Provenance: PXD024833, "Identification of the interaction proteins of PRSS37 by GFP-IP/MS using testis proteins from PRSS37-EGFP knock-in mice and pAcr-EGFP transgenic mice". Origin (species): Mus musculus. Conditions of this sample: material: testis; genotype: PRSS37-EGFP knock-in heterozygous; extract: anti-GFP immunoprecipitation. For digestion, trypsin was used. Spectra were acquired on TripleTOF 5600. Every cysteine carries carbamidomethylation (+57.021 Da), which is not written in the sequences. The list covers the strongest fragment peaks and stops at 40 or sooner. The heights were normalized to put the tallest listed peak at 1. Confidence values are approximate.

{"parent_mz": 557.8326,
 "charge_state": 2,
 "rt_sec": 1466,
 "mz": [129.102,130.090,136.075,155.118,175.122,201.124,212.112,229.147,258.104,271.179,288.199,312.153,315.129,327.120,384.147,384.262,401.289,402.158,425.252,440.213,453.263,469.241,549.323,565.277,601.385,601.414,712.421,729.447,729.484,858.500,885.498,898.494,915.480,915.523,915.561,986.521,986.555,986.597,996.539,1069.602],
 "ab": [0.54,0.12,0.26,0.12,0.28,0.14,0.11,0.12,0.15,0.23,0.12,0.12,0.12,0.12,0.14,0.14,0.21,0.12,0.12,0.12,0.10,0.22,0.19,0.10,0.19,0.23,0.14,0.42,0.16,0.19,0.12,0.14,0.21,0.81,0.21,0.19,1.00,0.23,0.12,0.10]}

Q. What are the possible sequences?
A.
  KAGEQSILLR, probability 99%

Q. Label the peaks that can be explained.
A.
175.122 → y1
288.199 → y2
401.289 → y3
601.414 → y5
729.447 → y6
858.500 → y7
915.523 → y8
986.555 → y9
271.179 → y2-NH3
384.262 → y3-NH3
712.421 → y6-NH3
898.494 → y8-NH3
549.323 → precursor-NH3++
201.124 → SI internal
315.129 → GEQ internal
402.158 → GEQS internal

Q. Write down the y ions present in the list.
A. y1, y2, y3, y5, y6, y7, y8 and y9.

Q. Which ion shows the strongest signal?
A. You are looking at y9 at m/z 986.555, which corresponds to the last 9 residues (AGEQSILLR), charge 1+.

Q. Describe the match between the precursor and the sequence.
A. The calculated m/z comes out at 557.8326, for an error of 0.0 ppm.

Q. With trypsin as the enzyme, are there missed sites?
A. Total missed: 1 (after K1).